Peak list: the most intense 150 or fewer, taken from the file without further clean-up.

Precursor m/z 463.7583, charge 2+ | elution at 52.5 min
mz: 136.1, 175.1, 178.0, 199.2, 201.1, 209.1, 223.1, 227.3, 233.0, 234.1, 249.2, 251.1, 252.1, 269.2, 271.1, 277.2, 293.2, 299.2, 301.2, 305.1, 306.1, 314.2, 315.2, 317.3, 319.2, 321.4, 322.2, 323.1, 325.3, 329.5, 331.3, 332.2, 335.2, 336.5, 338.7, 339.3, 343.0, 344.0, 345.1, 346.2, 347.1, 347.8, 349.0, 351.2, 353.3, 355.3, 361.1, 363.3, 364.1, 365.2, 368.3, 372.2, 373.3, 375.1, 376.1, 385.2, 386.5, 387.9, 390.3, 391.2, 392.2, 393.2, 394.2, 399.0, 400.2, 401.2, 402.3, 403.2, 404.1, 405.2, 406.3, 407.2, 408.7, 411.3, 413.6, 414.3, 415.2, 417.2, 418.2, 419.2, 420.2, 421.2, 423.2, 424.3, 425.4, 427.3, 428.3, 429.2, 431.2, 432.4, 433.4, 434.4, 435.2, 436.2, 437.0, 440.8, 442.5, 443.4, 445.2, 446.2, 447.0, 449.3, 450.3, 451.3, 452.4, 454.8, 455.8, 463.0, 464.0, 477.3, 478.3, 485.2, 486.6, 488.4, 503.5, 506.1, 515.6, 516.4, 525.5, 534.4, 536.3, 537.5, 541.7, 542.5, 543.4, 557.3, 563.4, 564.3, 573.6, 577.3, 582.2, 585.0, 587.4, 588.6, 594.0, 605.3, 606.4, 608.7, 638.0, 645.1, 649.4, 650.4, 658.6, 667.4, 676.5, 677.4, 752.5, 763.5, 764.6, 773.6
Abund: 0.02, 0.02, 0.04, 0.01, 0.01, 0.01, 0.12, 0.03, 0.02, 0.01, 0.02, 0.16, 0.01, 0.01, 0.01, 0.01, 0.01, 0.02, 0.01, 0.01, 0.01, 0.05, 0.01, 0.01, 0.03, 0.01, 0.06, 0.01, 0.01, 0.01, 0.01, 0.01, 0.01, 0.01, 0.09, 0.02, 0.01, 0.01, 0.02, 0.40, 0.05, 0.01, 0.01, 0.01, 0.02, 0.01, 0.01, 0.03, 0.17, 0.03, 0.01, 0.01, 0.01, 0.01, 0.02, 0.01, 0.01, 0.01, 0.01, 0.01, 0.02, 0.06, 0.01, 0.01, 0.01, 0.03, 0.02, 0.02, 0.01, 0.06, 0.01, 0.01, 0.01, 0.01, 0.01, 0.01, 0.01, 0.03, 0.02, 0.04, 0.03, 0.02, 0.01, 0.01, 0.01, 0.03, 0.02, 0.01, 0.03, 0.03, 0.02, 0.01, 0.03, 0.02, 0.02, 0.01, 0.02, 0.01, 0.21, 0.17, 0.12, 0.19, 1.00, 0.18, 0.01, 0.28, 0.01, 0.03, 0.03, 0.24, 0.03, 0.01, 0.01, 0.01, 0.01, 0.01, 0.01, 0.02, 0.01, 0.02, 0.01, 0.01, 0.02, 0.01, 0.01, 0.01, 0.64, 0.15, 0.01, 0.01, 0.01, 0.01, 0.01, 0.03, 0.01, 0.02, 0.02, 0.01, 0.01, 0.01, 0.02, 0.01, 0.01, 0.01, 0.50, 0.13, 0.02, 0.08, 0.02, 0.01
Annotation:
322.2 y2
393.2 y3
450.3 y4
563.4 y5
676.5 y6
338.7 y6²⁺
763.5 y7
251.1 b2
364.1 b3
477.3 b4
605.3 b6
346.2 b3-H2O
223.1 a2
449.3 a4
454.8 precursor-H2O²⁺
365.2 b3 M+1
394.2 y3 M+1
451.3 y4 M+1
478.3 b4 M+1
564.3 y5 M+1
677.4 y6 M+1
764.6 y7 M+1
Best hit: YSILGAFR, probability 99%
Modifications: none
Chemical formula: C44H67N11O11
Calculated monoisotopic mass: 925.5022 Da
Error: -0.1 ppm
Intensity explained: 66%
Cleavages seen: 6 of 7
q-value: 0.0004
Measured neutral mass: 925.502 Da
Residues the ladder does not order: F7-R8

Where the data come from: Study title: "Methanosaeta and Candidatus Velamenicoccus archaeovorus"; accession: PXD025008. Recorded for this sample: run type: fraction series; organism: Methanosaeta and Candidatus Velamenicoccus archaeovorus (enrichment culture); material: cells; medium: methanogenic medium with limonene as carbon source; fraction: gel slice 01. The protease used was trypsin. Peptides were fragmented with CID and the spectra were recorded on LTQ Orbitrap Velos. The fragment scans are low resolution (about ±0.5 m/z).